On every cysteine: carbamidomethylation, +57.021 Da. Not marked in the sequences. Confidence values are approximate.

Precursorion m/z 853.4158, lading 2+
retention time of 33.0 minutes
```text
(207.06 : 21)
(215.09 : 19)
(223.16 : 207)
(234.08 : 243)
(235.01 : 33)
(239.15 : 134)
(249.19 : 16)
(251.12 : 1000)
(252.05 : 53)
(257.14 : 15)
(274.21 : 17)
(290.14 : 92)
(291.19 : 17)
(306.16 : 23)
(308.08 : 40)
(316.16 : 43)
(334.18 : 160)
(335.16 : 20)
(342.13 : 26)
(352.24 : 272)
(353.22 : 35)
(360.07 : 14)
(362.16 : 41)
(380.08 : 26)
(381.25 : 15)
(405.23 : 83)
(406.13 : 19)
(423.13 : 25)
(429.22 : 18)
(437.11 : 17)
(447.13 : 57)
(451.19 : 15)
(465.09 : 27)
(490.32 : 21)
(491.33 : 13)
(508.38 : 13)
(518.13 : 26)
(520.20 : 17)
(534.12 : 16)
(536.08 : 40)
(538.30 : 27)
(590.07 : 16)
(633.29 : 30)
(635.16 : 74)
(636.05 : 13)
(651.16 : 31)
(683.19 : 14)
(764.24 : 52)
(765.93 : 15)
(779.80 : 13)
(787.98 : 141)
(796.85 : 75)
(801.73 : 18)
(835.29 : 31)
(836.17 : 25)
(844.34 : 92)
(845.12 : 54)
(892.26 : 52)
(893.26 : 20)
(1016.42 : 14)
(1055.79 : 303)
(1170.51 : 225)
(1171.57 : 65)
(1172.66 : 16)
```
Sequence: LHTLADYQETEMVR
Estimated probability: 99%
Monoisotopic mass: 1704.8141 Da
Error: +1.7 ppm
Matched intensity: 73%
Source protein: Uncharacterized protein YceG (yceG, O34809)
Organism: Bacillus subtilis
Neutral mass: 1704.817 Da
Order not fixed by the main ion series: T10-E11, M12-R14
Labelled peaks: 405.23 = y3 | 635.16 = y5 | 764.24 = y6 | 892.26 = y7 | 1055.79 = y8 | 1170.51 = y9 | 796.85 = y13^2 | 251.12 = b2 | 352.24 = b3 | 465.09 = b4 | 787.98 = y13-H2O^2 | 234.08 = b2-NH3 | 334.18 = b3-H2O | 518.13 = b5-H2O | 633.29 = b6-H2O | 223.16 = a2 | 844.34 = precursor-H2O^2 | 353.22 = b3 M+1 | 406.13 = y3 M+1 | 636.05 = y5 M+1 | 893.26 = y7 M+1 | 1171.57 = y9 M+1

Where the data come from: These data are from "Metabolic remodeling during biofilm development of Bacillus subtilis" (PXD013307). Taxonomy: Bacillus subtilis subsp. subtilis NCIB 3610 = ATCC 6051 = DSM 10. Recorded for this sample: strain: NCIB 3610; material: pellicle biofilm cells; time: 28 h. Digestion: trypsin. Tandem mass spectra were obtained by HCD. MS2 resolution: low (0.5 m/z tolerance).